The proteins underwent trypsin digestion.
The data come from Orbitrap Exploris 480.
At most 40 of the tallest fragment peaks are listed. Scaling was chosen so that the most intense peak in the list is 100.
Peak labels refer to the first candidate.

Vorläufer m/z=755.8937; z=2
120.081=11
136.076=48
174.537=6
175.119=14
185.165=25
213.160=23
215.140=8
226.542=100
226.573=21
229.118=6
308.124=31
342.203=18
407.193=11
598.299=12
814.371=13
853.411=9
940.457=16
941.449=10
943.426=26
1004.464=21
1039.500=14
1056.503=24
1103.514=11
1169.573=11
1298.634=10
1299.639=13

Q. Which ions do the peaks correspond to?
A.
- Y immonium, 136.076
- y1, 175.119
- a2, 185.165
- b2, 213.160
- internal VE, 229.118
- b3, 342.203
- y4, 598.299
- y6, 814.371
- y7, 943.426
- y8, 1056.503
- y9, 1169.573
- y10, 1298.634
- y10 13C, 1299.639

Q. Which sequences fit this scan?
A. LVEILESEPYYR
Est. probability: 0.99